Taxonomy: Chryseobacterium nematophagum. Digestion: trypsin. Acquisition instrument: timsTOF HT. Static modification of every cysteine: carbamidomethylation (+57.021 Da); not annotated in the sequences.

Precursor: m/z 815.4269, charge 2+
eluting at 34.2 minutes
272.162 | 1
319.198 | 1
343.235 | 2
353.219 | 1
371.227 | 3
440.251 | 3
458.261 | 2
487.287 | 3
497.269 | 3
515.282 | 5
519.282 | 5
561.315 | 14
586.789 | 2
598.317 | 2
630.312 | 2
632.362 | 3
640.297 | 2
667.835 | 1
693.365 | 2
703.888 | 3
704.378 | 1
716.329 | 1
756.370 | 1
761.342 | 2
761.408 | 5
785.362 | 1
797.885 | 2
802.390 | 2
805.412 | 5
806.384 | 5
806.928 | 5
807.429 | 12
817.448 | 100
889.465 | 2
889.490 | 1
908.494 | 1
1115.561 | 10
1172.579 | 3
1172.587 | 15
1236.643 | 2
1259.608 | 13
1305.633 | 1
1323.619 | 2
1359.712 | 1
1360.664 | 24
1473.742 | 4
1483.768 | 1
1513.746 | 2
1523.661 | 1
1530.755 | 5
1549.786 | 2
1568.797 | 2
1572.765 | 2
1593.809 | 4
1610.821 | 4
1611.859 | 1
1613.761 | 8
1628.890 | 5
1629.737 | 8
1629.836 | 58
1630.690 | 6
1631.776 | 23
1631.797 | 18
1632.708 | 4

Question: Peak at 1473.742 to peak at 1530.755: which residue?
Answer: Spacing 57.013 -> glycine (G), residue mass 57.021.

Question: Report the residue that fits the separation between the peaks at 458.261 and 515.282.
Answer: The spacing comes out at 57.021. That corresponds to glycine (G), residue mass 57.021.

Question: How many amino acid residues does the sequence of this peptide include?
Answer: Residues: 16.

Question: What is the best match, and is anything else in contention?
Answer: VGITSGPEQEIAETAK (prob. 99%)

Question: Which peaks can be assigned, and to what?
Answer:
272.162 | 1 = internal GIT
319.198 | 1 = y3
343.235 | 2 = a4
353.219 | 1 = b4-H2O
371.227 | 3 = b4
440.251 | 3 = b5-H2O
458.261 | 2 = b5
487.287 | 3 = a6
497.269 | 3 = b6-H2O
515.282 | 5 = b6
519.282 | 5 = y5
561.315 | 14 = ?
586.789 | 2 = y11^2+
598.317 | 2 = ?
630.312 | 2 = y12^2+
632.362 | 3 = y6
640.297 | 2 = ?
667.835 | 1 = ?
693.365 | 2 = ?
703.888 | 3 = ?
704.378 | 1 = ?
716.329 | 1 = ?
756.370 | 1 = ?
761.342 | 2 = ?
761.408 | 5 = y7
785.362 | 1 = ?
797.885 | 2 = ?
802.390 | 2 = ?
805.412 | 5 = ?
806.384 | 5 = ?
806.928 | 5 = ?
807.429 | 12 = ?
817.448 | 100 = ?
889.465 | 2 = y8
889.490 | 1 = ?
908.494 | 1 = ?
1115.561 | 10 = y10
1172.579 | 3 = y11
1172.587 | 15 = ?
1236.643 | 2 = ?
1259.608 | 13 = y12
1305.633 | 1 = ?
1323.619 | 2 = ?
1359.712 | 1 = ?
1360.664 | 24 = y13
1473.742 | 4 = y14
1483.768 | 1 = ?
1513.746 | 2 = y15-NH3
1523.661 | 1 = ?
1530.755 | 5 = y15
1549.786 | 2 = ?
1568.797 | 2 = ?
1572.765 | 2 = ?
1593.809 | 4 = ?
1610.821 | 4 = ?
1611.859 | 1 = ?
1613.761 | 8 = ?
1628.890 | 5 = ?
1629.737 | 8 = ?
1629.836 | 58 = parent
1630.690 | 6 = ?
1631.776 | 23 = ?
1631.797 | 18 = ?
1632.708 | 4 = ?

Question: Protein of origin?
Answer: Lipoprotein (D1632_08355, A0A3M7LDQ5), residues 33 to 48.

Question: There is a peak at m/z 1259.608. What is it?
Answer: The peak at m/z 1259.608 belongs to y12, i.e. the last 12 residues (SGPEQEIAETAK), charge 1+.

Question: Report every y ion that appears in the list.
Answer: y3, y5, y6, y7, y8, y10, y11, y12, y13, y14 and y15.